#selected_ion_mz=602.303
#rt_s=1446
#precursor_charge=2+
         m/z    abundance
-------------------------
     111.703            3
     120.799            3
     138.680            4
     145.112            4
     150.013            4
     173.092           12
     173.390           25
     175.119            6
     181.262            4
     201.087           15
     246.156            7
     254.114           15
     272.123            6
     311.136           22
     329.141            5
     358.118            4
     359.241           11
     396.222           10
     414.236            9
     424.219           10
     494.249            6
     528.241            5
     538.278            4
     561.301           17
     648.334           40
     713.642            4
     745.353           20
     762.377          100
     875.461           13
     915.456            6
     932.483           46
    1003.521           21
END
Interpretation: EAAGLNSSDIAR
Certainty: very high
PTMs: none; Elemental formula: C48H82N16O20; Theoretical neutral mass: 1202.5891 Da; Share of listed intensity explained: 80%; Bonds covered: 9 of 11; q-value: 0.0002; Protein: ATP-dependent DNA helicase RecG (recG, A0A0D8FYG0); Order taken from the database: E1-A2, S8-D9
Matched peaks: 173.09 a2; 175.12 y1; 201.09 b2; 246.16 y2; 254.11 b3-H2O; 272.12 b3; 311.14 b4-H2O; 359.24 y3; 424.22 b5-H2O; 561.30 y5; 648.33 y6; 745.35 y7-NH3; 762.38 y7; 875.46 y8; 915.46 y9-NH3; 932.48 y9; 1003.52 y10

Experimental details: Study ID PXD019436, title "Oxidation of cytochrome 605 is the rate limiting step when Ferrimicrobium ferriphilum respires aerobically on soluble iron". Source species: Ferrimicrobium acidiphilum DSM 19497. The study asks which respiratory proteins let the acidophilic actinobacterium Ferrimicrobium acidiphilum oxidise extracellular ferrous iron, combining in situ absorbance kinetics on intact cells with genomic and proteomic analysis. For the proteome, a single cell pellet was digested and fractionated offline into 12 fractions, each analysed by LC-MS/MS. Conditions of this sample: run type: fraction series; strain: DSM 19497; material: cells; fraction: basic reverse phase fraction 03. Enzyme used for proteolysis: trypsin. For these measurements the instrument was Orbitrap Fusion and fragmentation was done by HCD.